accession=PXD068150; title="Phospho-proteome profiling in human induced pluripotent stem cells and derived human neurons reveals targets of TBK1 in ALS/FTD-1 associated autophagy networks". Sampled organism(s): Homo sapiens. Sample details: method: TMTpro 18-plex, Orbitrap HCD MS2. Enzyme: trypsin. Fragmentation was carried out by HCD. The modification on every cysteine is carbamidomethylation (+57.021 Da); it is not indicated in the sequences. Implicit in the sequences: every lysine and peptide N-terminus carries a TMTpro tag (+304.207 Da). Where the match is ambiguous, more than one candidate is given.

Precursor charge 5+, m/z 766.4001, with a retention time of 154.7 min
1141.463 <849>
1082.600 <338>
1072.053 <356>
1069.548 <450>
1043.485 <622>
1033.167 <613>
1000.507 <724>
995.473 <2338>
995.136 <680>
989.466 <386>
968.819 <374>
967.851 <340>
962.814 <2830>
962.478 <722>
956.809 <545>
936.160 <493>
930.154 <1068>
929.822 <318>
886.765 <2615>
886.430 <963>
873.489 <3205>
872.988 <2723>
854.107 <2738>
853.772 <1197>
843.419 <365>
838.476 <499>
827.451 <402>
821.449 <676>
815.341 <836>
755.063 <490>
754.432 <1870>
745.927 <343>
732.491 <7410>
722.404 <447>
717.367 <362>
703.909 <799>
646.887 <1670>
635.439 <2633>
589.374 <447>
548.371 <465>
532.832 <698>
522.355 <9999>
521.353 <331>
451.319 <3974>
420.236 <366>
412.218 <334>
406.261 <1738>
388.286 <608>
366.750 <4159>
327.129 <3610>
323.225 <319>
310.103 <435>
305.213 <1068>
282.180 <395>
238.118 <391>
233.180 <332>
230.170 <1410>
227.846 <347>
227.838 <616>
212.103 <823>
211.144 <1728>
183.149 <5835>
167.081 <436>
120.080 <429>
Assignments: 451.319 y1 | 522.355 y2 | 635.439 y3 | 732.491 y4 | 366.750 y4++ | 406.261 b1 | 532.832 b4++ | 589.374 b5++ | 646.887 b6++ | 703.909 b7++ | 754.432 b8++ | 838.476 b10++ | 843.419 b17+++ | 886.430 b18+++ | 995.136 b21+++ | 872.988 b11-H3PO4++ | 183.149 internal IP-CO | 211.144 internal IP | 212.103 internal PN | 282.180 internal PIA | 327.129 internal PND | 305.213 whole tag | 873.489 b11-H3PO4++ iso1 | 886.765 b18+++ iso1 | 995.473 b21+++ iso1
Interpretation: TPEKLDNTPAS(+79.97)PPRS(+79.97)PAEPNDIPIAK (very high, 98%)
Precursor mass error: -2.3 ppm; Bond coverage: 14 of 25; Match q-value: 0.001; Taxon: Homo sapiens; Order not shown by the fragments: P2-K4, P9-A10, S11-A17, P19-D21